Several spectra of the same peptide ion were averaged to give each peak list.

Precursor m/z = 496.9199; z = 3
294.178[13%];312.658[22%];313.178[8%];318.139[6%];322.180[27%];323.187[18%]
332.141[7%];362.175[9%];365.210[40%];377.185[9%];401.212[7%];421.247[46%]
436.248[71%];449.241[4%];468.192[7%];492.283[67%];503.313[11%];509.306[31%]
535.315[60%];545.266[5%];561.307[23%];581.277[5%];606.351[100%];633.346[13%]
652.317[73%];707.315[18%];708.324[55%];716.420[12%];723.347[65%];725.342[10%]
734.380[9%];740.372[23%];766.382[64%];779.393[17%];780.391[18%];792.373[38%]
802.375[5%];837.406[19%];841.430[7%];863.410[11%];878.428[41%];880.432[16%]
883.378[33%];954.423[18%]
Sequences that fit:
1) AIHVAC[Carbamidomethyl]AC[Carbamidomethyl]AVAAFK (prob. 99%)
Modified residues: carbamidomethylation on C6 and carbamidomethylation on C8
Molecular formula: C65H105N19O17S2
Theoretical neutral mass: 1487.7377 Da
Explained intensity: 62%
Cleavages seen: 10 of 13
Residues the ladder does not order: A1-H3, F13-K14
Ion assignments:
294.178[13%] = y2;312.658[22%] = ?;313.178[8%] = AVAA internal;318.139[6%] = ?;322.180[27%] = b3;323.187[18%] = ?
332.141[7%] = ?;362.175[9%] = b7^2;365.210[40%] = y3;377.185[9%] = ?;401.212[7%] = ?;421.247[46%] = b4
436.248[71%] = y4;449.241[4%] = ?;468.192[7%] = HVAC[Carbamidomethyl] internal;492.283[67%] = b5;503.313[11%] = ?;509.306[31%] = ?
535.315[60%] = y5;545.266[5%] = ?;561.307[23%] = ?;581.277[5%] = ?;606.351[100%] = y6;633.346[13%] = ?
652.317[73%] = b6;707.315[18%] = ?;708.324[55%] = ?;716.420[12%] = ?;723.347[65%] = b7;725.342[10%] = ?
734.380[9%] = ?;740.372[23%] = ?;766.382[64%] = y7;779.393[17%] = ?;780.391[18%] = ?;792.373[38%] = ?
802.375[5%] = ?;837.406[19%] = y8;841.430[7%] = ?;863.410[11%] = ?;878.428[41%] = ?;880.432[16%] = ?
883.378[33%] = b8;954.423[18%] = b9

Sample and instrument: Sample: Zea mays. Fragmentation: CID.